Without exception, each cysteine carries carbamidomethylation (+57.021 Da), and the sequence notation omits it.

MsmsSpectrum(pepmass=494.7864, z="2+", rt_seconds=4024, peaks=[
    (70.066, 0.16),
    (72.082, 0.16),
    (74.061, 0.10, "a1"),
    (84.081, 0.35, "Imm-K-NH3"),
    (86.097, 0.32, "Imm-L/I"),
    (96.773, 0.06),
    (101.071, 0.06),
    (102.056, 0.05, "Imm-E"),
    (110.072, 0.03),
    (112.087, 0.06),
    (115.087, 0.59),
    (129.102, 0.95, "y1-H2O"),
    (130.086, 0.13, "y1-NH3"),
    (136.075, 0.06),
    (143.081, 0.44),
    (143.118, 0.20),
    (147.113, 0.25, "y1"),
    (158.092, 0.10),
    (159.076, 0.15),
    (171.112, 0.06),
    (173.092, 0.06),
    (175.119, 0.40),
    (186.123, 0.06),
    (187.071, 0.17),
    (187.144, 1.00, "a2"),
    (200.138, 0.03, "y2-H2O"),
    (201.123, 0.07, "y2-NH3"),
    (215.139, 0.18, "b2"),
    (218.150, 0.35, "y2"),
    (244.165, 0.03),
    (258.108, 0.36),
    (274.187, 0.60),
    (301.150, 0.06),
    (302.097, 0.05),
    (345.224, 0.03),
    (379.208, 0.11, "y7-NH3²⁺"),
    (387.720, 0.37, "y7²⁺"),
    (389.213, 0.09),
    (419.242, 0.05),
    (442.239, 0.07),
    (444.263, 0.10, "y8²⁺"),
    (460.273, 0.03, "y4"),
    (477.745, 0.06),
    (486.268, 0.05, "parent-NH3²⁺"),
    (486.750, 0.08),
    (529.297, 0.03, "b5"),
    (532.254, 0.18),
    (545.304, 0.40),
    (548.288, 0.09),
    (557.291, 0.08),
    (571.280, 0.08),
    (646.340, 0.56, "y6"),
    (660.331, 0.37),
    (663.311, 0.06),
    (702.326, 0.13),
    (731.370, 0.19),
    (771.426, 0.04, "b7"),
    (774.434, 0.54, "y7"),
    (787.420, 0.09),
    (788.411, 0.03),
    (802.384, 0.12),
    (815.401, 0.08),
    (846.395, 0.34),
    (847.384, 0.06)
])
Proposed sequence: TLKGELEAK
Estimated confidence: 99%
Precursor mass error: -1.8 ppm | Share of listed intensity explained: 46% | Cleavages seen: 6 of 8 | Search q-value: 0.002 | Observed mass: 987.558 Da | Specificity: one end was not made by the enzyme

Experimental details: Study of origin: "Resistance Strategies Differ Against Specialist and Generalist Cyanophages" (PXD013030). Sample details: organism: Synechococcus; treatment: cyanophage infection. The proteins underwent trypsin digestion. Instrument used: Q Exactive. Fragmentation used: HCD.